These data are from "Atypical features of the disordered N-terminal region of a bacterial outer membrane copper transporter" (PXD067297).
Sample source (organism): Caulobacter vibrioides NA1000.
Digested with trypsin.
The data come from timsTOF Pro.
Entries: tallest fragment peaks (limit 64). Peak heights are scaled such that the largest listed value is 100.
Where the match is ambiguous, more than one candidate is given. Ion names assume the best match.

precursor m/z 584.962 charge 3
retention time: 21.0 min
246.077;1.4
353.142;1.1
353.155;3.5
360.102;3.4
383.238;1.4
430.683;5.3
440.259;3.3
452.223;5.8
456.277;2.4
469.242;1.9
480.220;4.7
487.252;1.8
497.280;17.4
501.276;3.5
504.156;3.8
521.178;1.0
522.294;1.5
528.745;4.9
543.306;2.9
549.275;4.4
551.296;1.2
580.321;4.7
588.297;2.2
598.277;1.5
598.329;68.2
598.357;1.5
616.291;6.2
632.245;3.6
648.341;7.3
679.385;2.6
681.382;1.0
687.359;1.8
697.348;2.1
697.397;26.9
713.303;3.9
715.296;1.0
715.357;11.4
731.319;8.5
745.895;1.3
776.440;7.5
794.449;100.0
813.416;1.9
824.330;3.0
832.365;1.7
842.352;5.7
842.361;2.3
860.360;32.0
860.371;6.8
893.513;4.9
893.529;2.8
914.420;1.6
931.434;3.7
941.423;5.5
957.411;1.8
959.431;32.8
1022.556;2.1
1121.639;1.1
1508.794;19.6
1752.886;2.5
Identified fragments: 353.155 internal TGGH; 360.102 b3; 383.238 y3; 430.683 b8 2+; 440.259 y4; 456.277 internal KVEV; 480.220 b9 2+; 497.280 y5; 504.156 b5; 528.745 b10 2+; 549.275 internal PVTGGH; 580.321 y6-H2O; 598.329 y6; 632.245 b6; 679.385 y7-H2O; 697.397 y7; 713.303 b7-H2O; 731.319 b7; 745.895 y15-H2O 2+; 776.440 y8-H2O; 794.449 y8; 832.365 a8; 842.352 b8-H2O; 860.360 b8; 893.513 y9; 931.434 a9; 941.423 b9-H2O; 959.431 b9; 1022.556 y10; 1121.639 y11; 1508.794 y15
Best candidate: DEDGSKVEVPVTGGHVK
ID confidence: 0.99
Modified residues: none; Elemental formula: C74H121N21O28; Theoretical neutral mass: 1751.8690 Da; Bond coverage: 12 of 16; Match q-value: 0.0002; Source protein: Lysine--tRNA ligase (lysS, B8GXH3); Peptide ends: one end was not made by the enzyme; Residues whose order the peaks leave open: D1-E2, G4-S5, H15-K17